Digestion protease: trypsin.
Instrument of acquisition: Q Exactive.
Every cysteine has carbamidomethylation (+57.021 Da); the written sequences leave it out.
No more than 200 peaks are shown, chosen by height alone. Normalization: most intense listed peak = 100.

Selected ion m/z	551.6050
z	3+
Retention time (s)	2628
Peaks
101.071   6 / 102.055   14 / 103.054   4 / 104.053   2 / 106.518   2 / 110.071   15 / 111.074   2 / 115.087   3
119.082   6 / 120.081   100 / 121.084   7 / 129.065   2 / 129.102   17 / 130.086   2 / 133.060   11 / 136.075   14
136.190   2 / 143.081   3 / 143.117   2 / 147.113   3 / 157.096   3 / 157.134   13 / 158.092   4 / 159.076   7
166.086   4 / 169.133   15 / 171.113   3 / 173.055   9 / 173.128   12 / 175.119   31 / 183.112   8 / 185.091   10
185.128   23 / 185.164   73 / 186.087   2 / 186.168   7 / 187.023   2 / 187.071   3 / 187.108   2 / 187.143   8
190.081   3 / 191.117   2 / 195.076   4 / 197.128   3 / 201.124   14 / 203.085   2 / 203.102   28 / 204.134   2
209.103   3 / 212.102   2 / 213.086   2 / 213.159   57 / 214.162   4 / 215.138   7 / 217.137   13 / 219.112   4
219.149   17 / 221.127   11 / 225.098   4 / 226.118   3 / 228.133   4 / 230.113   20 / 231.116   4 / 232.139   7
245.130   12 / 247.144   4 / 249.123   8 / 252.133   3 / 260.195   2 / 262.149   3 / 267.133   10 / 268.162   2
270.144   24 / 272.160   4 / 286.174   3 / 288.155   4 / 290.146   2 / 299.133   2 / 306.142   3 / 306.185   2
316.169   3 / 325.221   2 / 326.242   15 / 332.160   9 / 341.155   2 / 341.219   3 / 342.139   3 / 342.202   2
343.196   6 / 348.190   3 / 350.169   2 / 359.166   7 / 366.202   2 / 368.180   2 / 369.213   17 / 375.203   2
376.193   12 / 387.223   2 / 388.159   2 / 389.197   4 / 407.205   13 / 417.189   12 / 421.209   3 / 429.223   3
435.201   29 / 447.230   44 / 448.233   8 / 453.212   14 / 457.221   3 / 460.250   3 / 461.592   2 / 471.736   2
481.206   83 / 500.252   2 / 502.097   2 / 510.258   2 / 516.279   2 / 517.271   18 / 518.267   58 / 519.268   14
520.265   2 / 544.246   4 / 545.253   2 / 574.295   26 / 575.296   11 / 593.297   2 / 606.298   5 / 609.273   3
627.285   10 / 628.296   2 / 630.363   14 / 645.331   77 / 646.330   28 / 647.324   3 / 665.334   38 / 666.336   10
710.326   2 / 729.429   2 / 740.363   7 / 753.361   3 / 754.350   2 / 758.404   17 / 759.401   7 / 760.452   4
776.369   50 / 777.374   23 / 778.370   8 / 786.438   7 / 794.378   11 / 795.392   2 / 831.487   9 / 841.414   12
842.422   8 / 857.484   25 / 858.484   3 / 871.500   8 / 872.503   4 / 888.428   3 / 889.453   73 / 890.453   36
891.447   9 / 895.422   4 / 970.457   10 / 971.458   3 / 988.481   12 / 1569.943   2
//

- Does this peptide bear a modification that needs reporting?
  No, none to report.

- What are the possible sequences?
  TFAHSTLTEFAANSR, 99%

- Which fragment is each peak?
  y1 (175.119), y2 (262.149), y3 (376.193), y4 (447.230), y5 (518.267), y6 (665.334), y7 (794.378), y8 (895.422), y14(2+) (776.369), b2 (249.123), b4 (457.221), b5 (544.246), b9 (988.481), y1-17 (158.092), y3-17 (359.166), y4-18 (429.223), y5-18 (500.252), y6-18 (647.324), b6-18 (627.285), b7-18 (740.363), b8-18 (841.414), b8-18(2+) (421.209), b9-18 (970.457), a2 (221.127), Imm-E (102.055), Imm-H (110.071), Imm-F (120.081), Imm-H iso1 (111.074), Imm-F iso1 (121.084), y4 iso1 (448.233), y5 iso1 (519.268), b5 iso1 (545.253), y6 iso1 (666.336), b8-18 iso1 (842.422), b9-18 iso1 (971.458)

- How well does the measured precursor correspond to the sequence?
  Theoretical m/z 551.6058; mass error -1.4 ppm.

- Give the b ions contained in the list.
  b2, b4, b5 and b9.

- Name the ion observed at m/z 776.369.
  It is y14(2+) at m/z 776.369: the last 14 residues (FAHSTLTEFAANSR), charge 2+.

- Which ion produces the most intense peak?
  The ion Imm-F accounts for m/z 120.081: the immonium ion of phenylalanine.